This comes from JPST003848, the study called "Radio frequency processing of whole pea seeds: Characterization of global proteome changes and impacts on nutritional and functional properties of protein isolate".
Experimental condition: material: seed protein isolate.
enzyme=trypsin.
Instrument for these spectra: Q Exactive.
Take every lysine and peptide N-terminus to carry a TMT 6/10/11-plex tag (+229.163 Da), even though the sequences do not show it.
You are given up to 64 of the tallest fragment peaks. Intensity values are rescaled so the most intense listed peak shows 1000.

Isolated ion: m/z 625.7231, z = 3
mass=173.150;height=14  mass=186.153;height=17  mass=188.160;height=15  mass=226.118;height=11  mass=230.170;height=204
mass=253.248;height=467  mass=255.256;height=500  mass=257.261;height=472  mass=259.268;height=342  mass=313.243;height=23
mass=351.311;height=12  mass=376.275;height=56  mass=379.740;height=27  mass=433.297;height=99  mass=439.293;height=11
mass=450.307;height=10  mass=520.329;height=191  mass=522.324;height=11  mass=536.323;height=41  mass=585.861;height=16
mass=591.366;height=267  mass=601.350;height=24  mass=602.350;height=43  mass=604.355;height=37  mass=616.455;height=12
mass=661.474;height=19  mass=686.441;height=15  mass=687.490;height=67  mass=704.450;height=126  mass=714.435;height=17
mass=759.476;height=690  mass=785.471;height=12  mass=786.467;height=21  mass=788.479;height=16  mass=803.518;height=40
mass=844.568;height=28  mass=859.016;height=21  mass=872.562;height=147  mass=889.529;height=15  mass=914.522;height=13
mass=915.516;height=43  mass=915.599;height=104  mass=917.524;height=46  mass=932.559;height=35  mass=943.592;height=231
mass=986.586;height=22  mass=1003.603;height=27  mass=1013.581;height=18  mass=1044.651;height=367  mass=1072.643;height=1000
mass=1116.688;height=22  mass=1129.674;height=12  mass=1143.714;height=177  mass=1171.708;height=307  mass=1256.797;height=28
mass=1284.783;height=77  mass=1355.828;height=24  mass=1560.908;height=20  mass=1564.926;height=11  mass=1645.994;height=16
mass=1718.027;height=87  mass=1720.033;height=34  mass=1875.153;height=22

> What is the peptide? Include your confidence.
GKDIAEVIASGK (99%)

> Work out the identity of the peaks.
intact tag	230.170
y1	376.275
y2	433.297
y3	520.329
y4	591.366
a2	616.455
y5-H2O	686.441
y5	704.450
b3	759.476
y11-NH3²⁺	786.467
y6	803.518
a4	844.568
b4	872.562
a5	915.599
y7	932.559
b5	943.592
y8	1003.603
a6	1044.651
b6	1072.643
y9	1116.688
a7	1143.714
b7	1171.708
a8	1256.797
b8	1284.783
b9	1355.828
p	1875.153

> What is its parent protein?
Uncharacterized protein (KIW84_062186, A0A9D5A5H5, Pisum sativum), residues 48 to 59.

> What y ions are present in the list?
y1, y2, y3, y4, y5, y6, y7, y8 and y9.

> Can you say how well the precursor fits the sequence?
A theoretical m/z of 625.7221 puts the error at +1.6 ppm.